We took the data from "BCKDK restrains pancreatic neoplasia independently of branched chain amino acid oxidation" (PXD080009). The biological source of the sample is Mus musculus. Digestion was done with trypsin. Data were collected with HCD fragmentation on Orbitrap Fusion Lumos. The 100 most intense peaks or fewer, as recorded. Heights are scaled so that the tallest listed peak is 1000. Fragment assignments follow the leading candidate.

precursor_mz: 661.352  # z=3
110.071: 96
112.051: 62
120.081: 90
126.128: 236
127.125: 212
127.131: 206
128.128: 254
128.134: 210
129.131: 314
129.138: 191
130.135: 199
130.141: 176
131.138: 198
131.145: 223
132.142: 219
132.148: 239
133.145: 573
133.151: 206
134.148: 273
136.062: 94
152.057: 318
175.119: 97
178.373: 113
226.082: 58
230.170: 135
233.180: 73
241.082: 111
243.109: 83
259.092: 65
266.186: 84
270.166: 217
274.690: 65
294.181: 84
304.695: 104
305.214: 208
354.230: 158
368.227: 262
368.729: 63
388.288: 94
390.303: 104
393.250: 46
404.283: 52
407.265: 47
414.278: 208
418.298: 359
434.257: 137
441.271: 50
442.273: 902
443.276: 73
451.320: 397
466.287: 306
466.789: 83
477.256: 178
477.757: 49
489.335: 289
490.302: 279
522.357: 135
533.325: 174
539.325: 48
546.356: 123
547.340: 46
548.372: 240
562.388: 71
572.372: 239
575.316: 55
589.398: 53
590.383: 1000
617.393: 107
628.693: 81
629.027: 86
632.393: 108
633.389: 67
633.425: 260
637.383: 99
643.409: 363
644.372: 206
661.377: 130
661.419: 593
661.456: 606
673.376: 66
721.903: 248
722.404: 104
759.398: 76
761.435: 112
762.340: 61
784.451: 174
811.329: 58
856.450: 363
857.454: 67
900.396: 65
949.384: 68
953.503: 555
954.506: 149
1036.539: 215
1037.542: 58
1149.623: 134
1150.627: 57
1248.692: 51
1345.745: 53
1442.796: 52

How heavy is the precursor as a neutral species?
From (m/z − 1.00728) × 3 we get 1981.034 Da.

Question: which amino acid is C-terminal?
R, arginine.

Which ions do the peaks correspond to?
175.119 y(1), 644.372 y(5), 759.398 y(6), 856.450 y(7), 953.503 y(8), 477.256 y(8)++, 442.273 b(1), 539.325 b(2), 270.166 b(2)++, 368.227 b(4)++, 1036.539 y(9)-H3PO4, 1149.623 y(10)-H3PO4, 575.316 y(10)-H3PO4++, 1248.692 y(11)-H3PO4, 1345.745 y(12)-H3PO4, 673.376 y(12)-H3PO4++, 1442.796 y(13)-H3PO4, 721.903 y(13)-H3PO4++, 466.287 b(6)-H3PO4++, 414.278 a(1), 628.693 precursor-H3PO4+++, 294.181 PPV internal, 407.265 PPVL internal, 110.071 imm(H), 305.214 intact tag, 126.128 reporter, 127.125 reporter, 127.131 reporter, 128.128 reporter, 128.134 reporter, 129.131 reporter, 129.138 reporter, 130.135 reporter, 130.141 reporter, 131.138 reporter, 131.145 reporter, 132.142 reporter, 132.148 reporter, 133.145 reporter, 133.151 reporter, 134.148 reporter, 368.729 b(4)++ isotope, 443.276 b(1) isotope, 466.789 b(6)-H3PO4++ isotope, 477.757 y(8)++ isotope, 629.027 precursor-H3PO4+++ isotope, 722.404 y(13)-H3PO4++ isotope, 857.454 y(7) isotope, 954.506 y(8) isotope, 1037.542 y(9)-H3PO4 isotope, 1150.627 y(10)-H3PO4 isotope

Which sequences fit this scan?
(tmtpro)-HPPVLT(ph)PPDQEVIR (confidence 99%)

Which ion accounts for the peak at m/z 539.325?
That peak, m/z 539.325, is b(2): the first 2 residues (HP), charge 1+.

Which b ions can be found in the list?
b1, b2 and b4.

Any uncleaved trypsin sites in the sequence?
No missed cleavages.

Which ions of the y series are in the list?
y1, y5, y6, y7 and y8.